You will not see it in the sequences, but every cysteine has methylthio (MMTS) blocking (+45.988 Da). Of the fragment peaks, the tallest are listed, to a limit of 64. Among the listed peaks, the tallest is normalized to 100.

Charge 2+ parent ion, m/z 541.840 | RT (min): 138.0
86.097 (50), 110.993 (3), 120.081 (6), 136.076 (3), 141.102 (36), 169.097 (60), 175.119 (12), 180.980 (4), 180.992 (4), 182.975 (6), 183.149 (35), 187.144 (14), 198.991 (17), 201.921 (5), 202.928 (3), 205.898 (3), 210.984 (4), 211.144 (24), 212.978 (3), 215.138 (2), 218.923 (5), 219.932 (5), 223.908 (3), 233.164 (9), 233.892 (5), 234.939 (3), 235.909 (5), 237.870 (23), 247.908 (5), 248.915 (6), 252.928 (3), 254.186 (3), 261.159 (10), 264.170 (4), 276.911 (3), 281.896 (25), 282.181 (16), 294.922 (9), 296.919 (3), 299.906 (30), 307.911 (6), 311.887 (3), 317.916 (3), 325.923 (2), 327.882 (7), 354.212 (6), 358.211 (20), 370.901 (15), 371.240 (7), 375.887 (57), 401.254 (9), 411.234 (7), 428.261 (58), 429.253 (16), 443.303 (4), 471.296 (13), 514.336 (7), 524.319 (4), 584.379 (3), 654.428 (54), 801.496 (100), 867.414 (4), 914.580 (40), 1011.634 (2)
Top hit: APIFLLGPVR (0.99)
PTMs: none | Elemental formula: C53H87N13O11 | Calculated monoisotopic mass: 1081.6648 Da | Share of listed intensity explained: 66% | Bond coverage: 7 of 9 | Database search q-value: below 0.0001 | Protein match: Probable transporter AQR1 (AQR1, P53943) | Location: 298-307 | Protein's organism: Saccharomyces cerevisiae | Measured neutral mass: 1081.665 Da
Peak identities:
immonium L/I	86.097
immonium F	120.081
a2	141.102
b2	169.097
y1	175.119
internal PI-CO	183.149
internal PI	211.144
internal IF-CO	233.164
a3	254.186
internal IF	261.159
b3-H2O	264.170
b3	282.181
y3-NH3	354.212
internal PIF	358.211
y3	371.240
y7^2	401.254
b4-H2O	411.234
y4	428.261
b4	429.253
internal PIFL	471.296
b5-H2O	524.319
internal PIFLL	584.379
y6	654.428
y7	801.496
y8	914.580
y9	1011.634

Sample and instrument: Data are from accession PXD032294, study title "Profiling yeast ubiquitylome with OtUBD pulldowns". Organism(s): Saccharomyces cerevisiae. Sample details: material: whole cell lysate, affinity pulldown eluate; medium: YPD; time: mid-exponential phase. Protein digestion was performed with trypsin. The spectra were recorded on Q Exactive.